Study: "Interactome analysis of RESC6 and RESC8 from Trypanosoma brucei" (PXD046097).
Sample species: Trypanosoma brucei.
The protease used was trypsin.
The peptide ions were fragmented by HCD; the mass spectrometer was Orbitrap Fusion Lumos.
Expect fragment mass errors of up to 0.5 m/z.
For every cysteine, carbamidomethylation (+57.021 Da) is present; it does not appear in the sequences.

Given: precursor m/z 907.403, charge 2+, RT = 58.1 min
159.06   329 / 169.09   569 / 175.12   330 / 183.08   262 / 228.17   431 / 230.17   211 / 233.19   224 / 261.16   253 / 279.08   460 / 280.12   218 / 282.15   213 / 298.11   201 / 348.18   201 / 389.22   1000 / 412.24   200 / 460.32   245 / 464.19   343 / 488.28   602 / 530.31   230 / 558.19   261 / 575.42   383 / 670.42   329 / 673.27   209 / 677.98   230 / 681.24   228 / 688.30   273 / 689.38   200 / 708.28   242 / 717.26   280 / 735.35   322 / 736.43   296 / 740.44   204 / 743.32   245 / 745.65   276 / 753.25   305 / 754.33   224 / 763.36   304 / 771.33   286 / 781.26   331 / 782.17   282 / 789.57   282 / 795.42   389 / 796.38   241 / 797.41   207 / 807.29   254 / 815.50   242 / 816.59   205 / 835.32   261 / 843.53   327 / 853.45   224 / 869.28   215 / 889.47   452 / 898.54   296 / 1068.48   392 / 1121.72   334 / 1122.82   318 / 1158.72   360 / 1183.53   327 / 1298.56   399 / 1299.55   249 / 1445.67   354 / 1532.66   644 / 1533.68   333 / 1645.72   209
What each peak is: 175.12 y1, 464.19 y3, 708.28 y5, 795.42 y6, 1068.48 y8, 1183.53 y9, 1298.56 y10, 1445.67 y11, 1532.66 y12, 1645.72 y13, 169.09 b2, 282.15 b3, 488.28 a5, 898.54 precursor-H2O++, 796.38 y6 isotope, 1299.55 y10 isotope, 1533.68 y12 isotope
Best hit: APISFDDCISMICER, probability 0.99
Intensity explained: 31% | From protein: GTP-binding protein, putative (Tb09.211.0810, Q38E75) | Position in protein: 292-306